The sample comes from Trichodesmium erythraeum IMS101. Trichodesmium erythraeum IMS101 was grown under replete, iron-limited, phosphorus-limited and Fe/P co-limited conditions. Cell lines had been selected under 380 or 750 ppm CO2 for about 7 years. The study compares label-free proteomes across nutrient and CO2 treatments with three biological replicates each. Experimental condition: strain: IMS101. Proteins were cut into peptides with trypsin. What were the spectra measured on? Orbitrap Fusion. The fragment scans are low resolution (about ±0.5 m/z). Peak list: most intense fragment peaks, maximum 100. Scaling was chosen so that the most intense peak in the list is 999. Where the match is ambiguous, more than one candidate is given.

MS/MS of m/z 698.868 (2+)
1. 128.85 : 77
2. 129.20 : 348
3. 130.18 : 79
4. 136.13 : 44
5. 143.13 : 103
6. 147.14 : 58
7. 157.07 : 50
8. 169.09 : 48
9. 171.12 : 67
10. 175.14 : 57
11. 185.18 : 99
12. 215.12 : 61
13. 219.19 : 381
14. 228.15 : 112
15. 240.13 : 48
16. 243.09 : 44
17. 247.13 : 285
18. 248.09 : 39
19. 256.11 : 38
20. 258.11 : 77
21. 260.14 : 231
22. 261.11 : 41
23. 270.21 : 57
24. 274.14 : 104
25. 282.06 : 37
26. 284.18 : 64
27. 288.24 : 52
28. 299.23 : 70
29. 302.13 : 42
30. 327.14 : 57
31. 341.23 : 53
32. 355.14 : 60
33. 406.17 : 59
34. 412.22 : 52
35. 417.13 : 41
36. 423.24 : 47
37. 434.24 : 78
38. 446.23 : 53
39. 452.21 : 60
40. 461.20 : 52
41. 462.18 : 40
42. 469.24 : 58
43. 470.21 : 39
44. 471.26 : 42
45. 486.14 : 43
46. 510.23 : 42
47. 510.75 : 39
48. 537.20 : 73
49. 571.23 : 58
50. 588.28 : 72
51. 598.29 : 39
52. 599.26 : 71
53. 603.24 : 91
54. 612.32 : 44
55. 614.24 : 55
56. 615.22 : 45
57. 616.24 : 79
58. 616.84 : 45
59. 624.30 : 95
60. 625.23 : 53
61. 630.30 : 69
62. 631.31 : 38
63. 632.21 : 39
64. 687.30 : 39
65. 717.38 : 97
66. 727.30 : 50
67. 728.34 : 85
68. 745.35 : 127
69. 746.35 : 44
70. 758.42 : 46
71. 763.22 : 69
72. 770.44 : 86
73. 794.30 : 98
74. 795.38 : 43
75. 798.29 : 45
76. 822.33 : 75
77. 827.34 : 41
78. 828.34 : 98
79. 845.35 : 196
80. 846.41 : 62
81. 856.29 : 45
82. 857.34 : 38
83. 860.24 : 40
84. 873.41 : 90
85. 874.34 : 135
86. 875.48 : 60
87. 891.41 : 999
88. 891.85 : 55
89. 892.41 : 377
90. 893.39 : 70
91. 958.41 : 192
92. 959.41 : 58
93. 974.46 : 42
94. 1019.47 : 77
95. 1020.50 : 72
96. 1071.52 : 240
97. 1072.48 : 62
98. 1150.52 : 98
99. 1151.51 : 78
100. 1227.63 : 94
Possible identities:
#1 FVMKPGLSNFEK - 99%
Monoisotopic mass: 1395.7221 Da
Share of listed intensity explained: 38%
Residues whose order the peaks leave open: F1-V2, G6-L7, F10-E11
Assignments:
mz,ion
129.20,y1-H2O
147.14,y1
219.19,a2
247.13,b2
258.11,y2-H2O
406.17,y3-NH3
423.24,y3
537.20,y4
603.24,b5
624.30,y5
745.35,a7
794.30,y7
795.38,y7+i
873.41,y8-H2O
874.34,y8-NH3
875.48,y8-NH3+i
891.41,y8
974.46,b9
1019.47,y9
1150.52,y10
1151.51,y10+i